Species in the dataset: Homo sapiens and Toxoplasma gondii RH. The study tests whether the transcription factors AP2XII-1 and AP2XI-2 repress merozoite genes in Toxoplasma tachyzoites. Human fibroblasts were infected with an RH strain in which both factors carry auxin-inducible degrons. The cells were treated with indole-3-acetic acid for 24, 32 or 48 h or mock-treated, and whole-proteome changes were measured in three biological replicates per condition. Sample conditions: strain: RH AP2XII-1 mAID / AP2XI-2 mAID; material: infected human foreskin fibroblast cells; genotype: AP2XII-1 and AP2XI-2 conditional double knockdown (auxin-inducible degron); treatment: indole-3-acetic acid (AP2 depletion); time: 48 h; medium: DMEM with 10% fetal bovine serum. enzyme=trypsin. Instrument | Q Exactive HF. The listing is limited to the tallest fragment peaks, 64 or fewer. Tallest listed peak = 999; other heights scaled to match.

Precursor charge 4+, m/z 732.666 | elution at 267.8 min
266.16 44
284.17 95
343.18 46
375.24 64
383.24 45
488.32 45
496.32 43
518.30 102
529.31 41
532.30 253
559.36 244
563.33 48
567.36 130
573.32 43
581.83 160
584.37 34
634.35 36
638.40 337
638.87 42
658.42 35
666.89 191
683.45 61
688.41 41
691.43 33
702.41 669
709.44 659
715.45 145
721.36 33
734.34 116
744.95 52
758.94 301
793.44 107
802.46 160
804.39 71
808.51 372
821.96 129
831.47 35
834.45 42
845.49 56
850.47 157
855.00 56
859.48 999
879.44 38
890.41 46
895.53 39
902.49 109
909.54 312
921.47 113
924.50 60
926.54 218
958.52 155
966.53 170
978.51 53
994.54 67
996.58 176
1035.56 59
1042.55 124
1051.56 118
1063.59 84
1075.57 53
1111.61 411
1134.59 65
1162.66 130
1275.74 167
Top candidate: KIQTLVGDAHVLGALSGGVDSTVAAALVHK - 99%
PTMs: none; Elemental formula: C129H219N37O40; Theoretical neutral mass: 2926.6240 Da; Share of listed intensity explained: 73%
Fragment annotation:
266.16	y(2)-H2O
284.17	y(2)
383.24	y(3)
496.32	y(4)
532.30	b(10)++
567.36	y(5)
573.32	b(18)+++
581.83	b(11)++
584.37	b(5)
634.35	y(13)++
638.40	y(6)
666.89	b(13)++
683.45	b(6)
702.41	b(14)++
709.44	y(7)
758.94	b(15)++
802.46	b(16)++
808.51	y(8)
821.96	b(17)-H2O++
850.47	b(18)-H2O++
859.48	b(18)++
909.54	y(9)
926.54	b(9)
966.53	b(20)++
996.58	y(10)
1051.56	b(22)-H2O++
1063.59	b(10)
1111.61	y(11)
1162.66	b(11)
1275.74	b(12)